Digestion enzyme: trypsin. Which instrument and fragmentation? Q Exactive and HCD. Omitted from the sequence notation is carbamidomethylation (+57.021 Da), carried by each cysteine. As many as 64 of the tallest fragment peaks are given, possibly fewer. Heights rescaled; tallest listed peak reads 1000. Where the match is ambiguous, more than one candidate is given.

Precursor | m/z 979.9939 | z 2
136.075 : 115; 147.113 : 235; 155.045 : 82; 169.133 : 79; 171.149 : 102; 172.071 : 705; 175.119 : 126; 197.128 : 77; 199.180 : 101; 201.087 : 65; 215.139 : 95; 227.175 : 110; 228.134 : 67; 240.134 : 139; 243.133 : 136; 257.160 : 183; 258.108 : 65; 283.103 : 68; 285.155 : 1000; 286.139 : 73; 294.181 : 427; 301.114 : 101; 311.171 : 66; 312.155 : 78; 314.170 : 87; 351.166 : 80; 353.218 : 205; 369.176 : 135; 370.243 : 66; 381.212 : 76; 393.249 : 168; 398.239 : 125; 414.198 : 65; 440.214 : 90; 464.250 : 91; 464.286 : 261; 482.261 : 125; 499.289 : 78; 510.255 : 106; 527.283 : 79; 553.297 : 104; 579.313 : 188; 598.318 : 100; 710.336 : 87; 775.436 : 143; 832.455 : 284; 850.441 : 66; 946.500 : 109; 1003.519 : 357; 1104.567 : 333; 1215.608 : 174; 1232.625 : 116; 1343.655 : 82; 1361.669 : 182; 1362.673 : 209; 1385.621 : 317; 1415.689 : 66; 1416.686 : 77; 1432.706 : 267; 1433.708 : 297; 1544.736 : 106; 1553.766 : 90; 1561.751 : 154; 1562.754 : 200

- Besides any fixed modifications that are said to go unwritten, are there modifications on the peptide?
  No, there is none to report.

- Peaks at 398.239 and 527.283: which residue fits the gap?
  Difference 129.044, in line with glutamate (E) (residue mass 129.043).

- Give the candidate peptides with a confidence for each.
  GNLLEAEQTGNGPVDAVFK
Probability: 99%

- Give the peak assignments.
  y(1) 147.113, b(2)-17 155.045, int(PV-28) 169.133, b(2) 172.071, int(PV) 197.128, int(LL-28) 199.180, int(EA) 201.087, int(LE-28) 215.139, int(LL) 227.175, int(NL) 228.134, int(LE) 243.133, a(3) 257.160, int(EQ) 258.108, b(3) 285.155, int(VDA) 286.139, y(2) 294.181, int(PVD) 312.155, int(LEA) 314.170, int(GPVD) 369.176, a(4) 370.243, b(4)-17 381.212, y(3) 393.249, b(4) 398.239, y(4) 464.286, int(PVDAV) 482.261, a(5) 499.289, b(5)-17 510.255, b(5) 527.283, y(5) 579.313, b(6) 598.318, b(7)-17 710.336, y(7) 775.436, y(8) 832.455, y(9) 946.500, y(10) 1003.519, y(11) 1104.567, y(12)-17 1215.608, y(12) 1232.625, y(13)-18 1343.655, y(13) 1361.669, b(14)-18 1362.673, y(14)-17 1415.689, y(14)-17 iso1 1416.686, y(14) 1432.706, y(14) iso1 1433.708, y(15) 1561.751, y(15) iso1 1562.754

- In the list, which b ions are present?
  b2, b3, b4, b5 and b6.